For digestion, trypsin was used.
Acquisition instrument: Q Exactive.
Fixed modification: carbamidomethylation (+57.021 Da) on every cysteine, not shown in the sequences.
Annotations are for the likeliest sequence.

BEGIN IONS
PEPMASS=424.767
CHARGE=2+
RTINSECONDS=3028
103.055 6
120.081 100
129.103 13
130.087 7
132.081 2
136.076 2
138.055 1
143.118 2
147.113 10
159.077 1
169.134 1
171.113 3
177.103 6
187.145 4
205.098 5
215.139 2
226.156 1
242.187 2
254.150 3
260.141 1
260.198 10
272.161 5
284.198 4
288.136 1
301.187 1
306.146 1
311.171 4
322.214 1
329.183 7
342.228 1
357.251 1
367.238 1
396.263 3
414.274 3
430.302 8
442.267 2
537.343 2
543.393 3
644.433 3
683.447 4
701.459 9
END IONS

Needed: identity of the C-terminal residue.
The residue is lysine (K).

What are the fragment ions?
y1 +K	147.113
y2 +L	260.198
y4 +GI	430.302
y5 +L	543.393
y6 +T	644.433
y7 +G	701.459
b2 +FG	205.098
b3 +T	306.146
y1-18	129.103
y1-17	130.087
y2-18	242.187
y7-18	683.447
y7-18^2	342.228
b3-18	288.136
a2	177.103
LG-28 internal	143.118
GT internal	159.077
LG internal	171.113
TL-28 internal	187.145
TL internal	215.139
GTL-18 internal	254.150
GTL internal	272.161
LGI internal	284.198
GTLG internal	329.183
immonium F	120.081

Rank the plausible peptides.
FGTLGILK
Est. probability: 99%
Other candidates: none in contention

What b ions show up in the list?
b2 and b3.